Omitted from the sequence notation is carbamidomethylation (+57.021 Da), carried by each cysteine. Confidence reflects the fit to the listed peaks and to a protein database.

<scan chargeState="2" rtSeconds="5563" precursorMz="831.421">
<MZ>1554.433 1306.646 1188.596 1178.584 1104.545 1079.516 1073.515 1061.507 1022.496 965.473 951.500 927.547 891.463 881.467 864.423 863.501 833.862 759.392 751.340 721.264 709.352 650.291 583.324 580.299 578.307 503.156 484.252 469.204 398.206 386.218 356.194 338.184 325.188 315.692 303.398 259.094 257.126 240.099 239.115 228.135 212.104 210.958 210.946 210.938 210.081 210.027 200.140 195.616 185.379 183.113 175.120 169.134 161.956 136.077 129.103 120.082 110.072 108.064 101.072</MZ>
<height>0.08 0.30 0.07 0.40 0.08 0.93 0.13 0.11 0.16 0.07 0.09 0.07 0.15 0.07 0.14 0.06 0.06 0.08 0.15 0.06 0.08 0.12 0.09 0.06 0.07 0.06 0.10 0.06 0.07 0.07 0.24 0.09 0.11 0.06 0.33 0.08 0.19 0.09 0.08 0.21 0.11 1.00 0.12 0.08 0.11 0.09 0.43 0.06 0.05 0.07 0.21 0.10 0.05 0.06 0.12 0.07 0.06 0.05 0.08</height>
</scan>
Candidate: NIQQVGGTLTTW(+15.99)GDR (medium)
Explained peaks: 175.120 = y1+; 650.291 = y5+; 751.340 = y6+; 864.423 = y7+; 965.473 = y8+; 1022.496 = y9+; 1079.516 = y10+; 1178.584 = y11+; 1306.646 = y12+; 228.135 = b2+; 356.194 = b3+; 484.252 = b4+; 583.324 = b5+; 1061.507 = y10-H2O+; 338.184 = b3-H2O+; 200.140 = a2+; 257.126 = internal QQ; 101.072 = immonium Q

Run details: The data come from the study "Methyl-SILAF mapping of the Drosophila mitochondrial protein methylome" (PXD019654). The sample is from Drosophila melanogaster. Digestion enzyme: trypsin. Which fragmentation method? HCD.